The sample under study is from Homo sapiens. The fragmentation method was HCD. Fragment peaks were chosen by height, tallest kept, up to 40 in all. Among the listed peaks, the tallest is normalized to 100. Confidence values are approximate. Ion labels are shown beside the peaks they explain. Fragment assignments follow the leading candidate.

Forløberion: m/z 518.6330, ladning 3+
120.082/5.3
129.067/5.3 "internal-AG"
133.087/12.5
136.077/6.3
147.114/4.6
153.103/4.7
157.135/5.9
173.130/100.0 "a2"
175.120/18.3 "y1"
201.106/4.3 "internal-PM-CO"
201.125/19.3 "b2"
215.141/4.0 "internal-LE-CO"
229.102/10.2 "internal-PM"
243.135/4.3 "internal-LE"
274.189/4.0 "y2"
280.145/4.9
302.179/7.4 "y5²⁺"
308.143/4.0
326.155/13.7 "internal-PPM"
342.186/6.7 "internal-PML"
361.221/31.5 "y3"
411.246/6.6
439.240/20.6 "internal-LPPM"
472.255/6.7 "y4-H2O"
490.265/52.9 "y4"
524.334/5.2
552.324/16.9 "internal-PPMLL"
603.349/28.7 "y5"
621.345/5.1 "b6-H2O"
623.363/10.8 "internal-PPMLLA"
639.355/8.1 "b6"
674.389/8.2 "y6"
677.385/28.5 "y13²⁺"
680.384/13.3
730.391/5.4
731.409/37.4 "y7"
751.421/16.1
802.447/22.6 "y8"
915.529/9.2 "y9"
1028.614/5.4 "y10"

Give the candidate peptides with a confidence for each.
SLPPMLLAGALESVR (very strong)

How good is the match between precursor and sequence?
Using the theoretical m/z of 518.6288, one obtains an error of +8.0 ppm.

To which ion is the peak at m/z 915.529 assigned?
The ion observed at m/z 915.529 is y9. It represents the last 9 residues (LAGALESVR), charge 1+.